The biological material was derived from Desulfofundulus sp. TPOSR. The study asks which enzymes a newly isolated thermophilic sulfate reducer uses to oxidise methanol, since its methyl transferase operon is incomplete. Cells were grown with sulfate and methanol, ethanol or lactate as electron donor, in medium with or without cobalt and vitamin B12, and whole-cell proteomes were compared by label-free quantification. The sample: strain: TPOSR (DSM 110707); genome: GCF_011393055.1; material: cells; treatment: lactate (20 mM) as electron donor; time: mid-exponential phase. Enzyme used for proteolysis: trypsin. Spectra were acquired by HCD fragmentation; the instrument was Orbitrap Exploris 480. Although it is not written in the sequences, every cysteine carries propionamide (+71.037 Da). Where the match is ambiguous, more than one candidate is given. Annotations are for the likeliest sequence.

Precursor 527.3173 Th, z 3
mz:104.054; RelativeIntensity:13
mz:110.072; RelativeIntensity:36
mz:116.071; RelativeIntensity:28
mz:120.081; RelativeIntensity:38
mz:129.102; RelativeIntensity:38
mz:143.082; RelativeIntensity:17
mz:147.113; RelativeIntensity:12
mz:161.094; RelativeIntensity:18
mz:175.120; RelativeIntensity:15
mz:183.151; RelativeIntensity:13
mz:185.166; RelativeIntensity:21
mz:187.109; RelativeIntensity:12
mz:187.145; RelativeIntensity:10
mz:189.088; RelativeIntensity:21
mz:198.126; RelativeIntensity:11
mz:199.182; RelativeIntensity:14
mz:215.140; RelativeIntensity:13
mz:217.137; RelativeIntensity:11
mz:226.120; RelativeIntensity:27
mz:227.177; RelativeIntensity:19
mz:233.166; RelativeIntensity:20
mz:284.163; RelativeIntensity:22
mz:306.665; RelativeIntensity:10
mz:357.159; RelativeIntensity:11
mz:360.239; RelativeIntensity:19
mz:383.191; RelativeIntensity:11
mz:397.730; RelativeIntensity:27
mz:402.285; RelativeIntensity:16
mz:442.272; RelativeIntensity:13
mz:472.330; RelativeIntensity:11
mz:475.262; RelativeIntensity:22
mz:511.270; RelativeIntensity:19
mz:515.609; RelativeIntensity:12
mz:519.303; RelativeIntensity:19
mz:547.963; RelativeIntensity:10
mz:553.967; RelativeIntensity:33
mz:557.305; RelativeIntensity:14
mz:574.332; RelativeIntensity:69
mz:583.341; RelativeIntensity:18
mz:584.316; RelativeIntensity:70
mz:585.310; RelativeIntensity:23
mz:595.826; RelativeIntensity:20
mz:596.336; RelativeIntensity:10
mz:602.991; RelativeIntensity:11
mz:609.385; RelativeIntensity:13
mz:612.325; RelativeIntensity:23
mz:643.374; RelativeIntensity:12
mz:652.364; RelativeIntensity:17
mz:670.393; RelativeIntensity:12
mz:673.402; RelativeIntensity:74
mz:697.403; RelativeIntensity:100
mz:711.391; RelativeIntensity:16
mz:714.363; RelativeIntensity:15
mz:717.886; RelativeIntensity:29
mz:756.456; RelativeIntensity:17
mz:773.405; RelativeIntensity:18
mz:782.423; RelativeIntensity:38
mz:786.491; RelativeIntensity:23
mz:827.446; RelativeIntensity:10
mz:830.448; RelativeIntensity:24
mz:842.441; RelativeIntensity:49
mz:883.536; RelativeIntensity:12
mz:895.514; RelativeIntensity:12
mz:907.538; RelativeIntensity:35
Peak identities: {"175.120": "y1 +R", "402.285": "y3 +VK", "574.332": "y5 +GD", "673.402": "y6 +V", "786.491": "y7 +L", "883.536": "y8 +P", "442.272": "y8++", "584.316": "b5", "697.403": "b6 +I", "397.730": "b7++ +P", "907.538": "b8 +L", "557.305": "y5-NH3"}
Leading candidate: NVRVDIPLVGDVKR
Posterior probability: 99%
Alternatives: none
Chemical formula: C69H122N22O20
Theoretical neutral mass: 1578.9206 Da
Residues whose order the peaks leave open: N1-D5, G10-D11, V12-K13